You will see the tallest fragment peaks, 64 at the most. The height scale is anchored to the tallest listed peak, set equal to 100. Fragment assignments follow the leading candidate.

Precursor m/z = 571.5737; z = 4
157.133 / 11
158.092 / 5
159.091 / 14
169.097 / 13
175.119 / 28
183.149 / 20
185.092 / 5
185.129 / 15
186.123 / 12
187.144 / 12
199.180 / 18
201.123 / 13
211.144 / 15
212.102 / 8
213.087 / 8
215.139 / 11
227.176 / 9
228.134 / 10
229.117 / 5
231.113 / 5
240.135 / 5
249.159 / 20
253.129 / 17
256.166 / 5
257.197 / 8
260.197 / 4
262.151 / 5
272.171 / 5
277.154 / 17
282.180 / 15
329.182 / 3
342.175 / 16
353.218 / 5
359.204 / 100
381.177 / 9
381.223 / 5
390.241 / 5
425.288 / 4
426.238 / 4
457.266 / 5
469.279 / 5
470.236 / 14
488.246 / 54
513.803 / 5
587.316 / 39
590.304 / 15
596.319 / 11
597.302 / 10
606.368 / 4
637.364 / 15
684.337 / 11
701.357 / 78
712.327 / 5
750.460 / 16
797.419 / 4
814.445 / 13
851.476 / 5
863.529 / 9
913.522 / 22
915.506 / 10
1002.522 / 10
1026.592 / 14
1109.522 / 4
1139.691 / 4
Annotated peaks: 175.119 y1, 262.151 y2, 359.204 y3, 488.246 y4, 587.316 y5, 701.357 y6, 814.445 y7, 1002.522 y9, 257.197 b2, 469.279 b4, 637.364 b6, 750.460 b7, 913.522 b8, 457.266 b8 2+, 1026.592 b9, 513.803 b9 2+, 1139.691 b10, 158.092 y1-NH3, 342.175 y3-NH3, 470.236 y4-H2O, 684.337 y6-NH3, 797.419 y7-NH3, 157.133 internal AI-CO, 169.097 internal PA, 185.092 internal PS, 185.129 internal AI, 187.144 internal TL-CO, 199.180 internal LL-CO, 201.123 internal VE-CO, 213.087 internal PD, 215.139 internal TL, 227.176 internal LL, 228.134 internal LN, 229.117 internal VE, 249.159 internal IY-CO, 256.166 internal LAA, 277.154 internal IY, 282.180 internal PAI, 329.182 internal TLN, 381.177 internal PDPA, 390.241 internal IYL
Suggested sequence: KKPDPAIYLLAASTLNVEPSR
Conf.: almost certain
Formula: C103H171N27O31 | Calculated mass: 2282.2634 Da | Precursor mass error: +1.0 ppm | Observed mass: 2282.266 Da

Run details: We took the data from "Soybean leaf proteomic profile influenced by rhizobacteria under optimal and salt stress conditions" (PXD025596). Organism(s): Glycine max. Digest: trypsin. These spectra were measured on Q Exactive HF.